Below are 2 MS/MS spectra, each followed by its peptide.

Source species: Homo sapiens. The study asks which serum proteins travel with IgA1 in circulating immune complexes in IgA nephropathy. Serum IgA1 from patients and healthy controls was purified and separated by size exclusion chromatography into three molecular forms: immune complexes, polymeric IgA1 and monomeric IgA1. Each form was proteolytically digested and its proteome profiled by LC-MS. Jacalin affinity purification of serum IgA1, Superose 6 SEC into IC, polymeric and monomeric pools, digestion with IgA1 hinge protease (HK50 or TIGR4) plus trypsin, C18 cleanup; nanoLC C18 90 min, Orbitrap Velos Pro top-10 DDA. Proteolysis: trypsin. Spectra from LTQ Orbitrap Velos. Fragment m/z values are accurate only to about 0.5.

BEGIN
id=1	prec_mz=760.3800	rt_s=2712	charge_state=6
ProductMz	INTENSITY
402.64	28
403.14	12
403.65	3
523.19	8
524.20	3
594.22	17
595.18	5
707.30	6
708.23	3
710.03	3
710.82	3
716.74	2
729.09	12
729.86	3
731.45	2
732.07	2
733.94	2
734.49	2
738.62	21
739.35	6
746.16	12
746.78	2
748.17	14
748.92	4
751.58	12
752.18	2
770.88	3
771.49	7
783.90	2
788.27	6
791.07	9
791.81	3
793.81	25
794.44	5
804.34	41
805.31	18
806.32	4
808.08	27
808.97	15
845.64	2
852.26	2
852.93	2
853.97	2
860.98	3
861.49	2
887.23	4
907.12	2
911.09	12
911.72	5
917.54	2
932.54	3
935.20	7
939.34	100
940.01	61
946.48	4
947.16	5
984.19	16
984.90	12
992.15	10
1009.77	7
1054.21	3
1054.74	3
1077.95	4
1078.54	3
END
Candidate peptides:
1. DIM(ox)EKLDQQIPPRPFTHVNTTTSATHSTATILNPQDTYCR | 0.90
What each peak is: b6 = 746.16, b13(2+) = 791.07, b7 = 861.49, y16(2+) = 911.09

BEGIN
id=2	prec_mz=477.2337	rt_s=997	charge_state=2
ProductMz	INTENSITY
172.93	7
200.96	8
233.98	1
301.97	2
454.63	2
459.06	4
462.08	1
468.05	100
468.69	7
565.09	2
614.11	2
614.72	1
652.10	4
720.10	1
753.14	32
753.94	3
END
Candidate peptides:
1. SLTSCLDSK | 0.99
What each peak is: a2 = 172.93, b2 = 200.96, y2 = 233.98, b3 = 301.97, y4 = 462.08, p-18(2+) = 468.05, y5 = 565.09, y6 = 652.10, b7 = 720.10, y7 = 753.14